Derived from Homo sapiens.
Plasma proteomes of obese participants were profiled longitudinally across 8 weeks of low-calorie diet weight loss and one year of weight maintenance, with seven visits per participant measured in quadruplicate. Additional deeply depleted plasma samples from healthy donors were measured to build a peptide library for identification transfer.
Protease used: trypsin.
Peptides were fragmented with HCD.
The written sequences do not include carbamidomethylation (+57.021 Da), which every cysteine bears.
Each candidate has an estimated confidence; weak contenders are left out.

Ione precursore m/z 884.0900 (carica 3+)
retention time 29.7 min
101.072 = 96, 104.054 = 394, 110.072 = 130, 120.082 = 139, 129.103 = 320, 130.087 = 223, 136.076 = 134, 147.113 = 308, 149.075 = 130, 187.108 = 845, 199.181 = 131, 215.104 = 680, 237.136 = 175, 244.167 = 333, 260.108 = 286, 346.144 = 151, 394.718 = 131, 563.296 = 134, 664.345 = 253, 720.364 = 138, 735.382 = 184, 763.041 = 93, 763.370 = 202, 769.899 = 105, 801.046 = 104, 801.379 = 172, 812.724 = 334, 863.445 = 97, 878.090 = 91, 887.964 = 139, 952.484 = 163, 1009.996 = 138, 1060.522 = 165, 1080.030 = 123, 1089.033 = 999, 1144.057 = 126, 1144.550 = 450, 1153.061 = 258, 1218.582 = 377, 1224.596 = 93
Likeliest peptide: DVMQGTDEHVVCKVQHPN(deam)GNKEK
Posterior probability: 55%
Competing matches: DVMQGTDEHVVCKVQ(deam)HPNGNKEK [20%]; DVMQGTDEHVVCKVQHPNGN(deam)KEK [15%]
Protein match: Immunoglobulin heavy constant mu (IGHM, P01871); Position in protein: 77-99; Neutral mass: 2649.248 Da
Peak assignments (first sequence):
101.072 = 96 "imm. Q", 104.054 = 394 "imm. M", 110.072 = 130 "imm. H", 120.082 = 139 "none", 129.103 = 320 "y1-H2O", 130.087 = 223 "y1-NH3", 136.076 = 134 "none", 147.113 = 308 "y1", 149.075 = 130 "none", 187.108 = 845 "a2", 199.181 = 131 "none", 215.104 = 680 "b2", 237.136 = 175 "HV internal", 244.167 = 333 "none", 260.108 = 286 "MQ internal", 346.144 = 151 "b3", 394.718 = 131 "none", 563.296 = 134 "none", 664.345 = 253 "none", 720.364 = 138 "y12 2+", 735.382 = 184 "none", 763.041 = 93 "none", 763.370 = 202 "none", 769.899 = 105 "y13 2+", 801.046 = 104 "none", 801.379 = 172 "none", 812.724 = 334 "y21 3+", 863.445 = 97 "none", 878.090 = 91 "parent-H2O 3+", 887.964 = 139 "y15 2+", 952.484 = 163 "y16 2+", 1009.996 = 138 "y17 2+", 1060.522 = 165 "y18 2+", 1080.030 = 123 "y19-H2O 2+", 1089.033 = 999 "y19 2+", 1144.057 = 126 "y20-H2O 2+", 1144.550 = 450 "y20-NH3 2+", 1153.061 = 258 "y20 2+", 1218.582 = 377 "y21 2+", 1224.596 = 93 "none"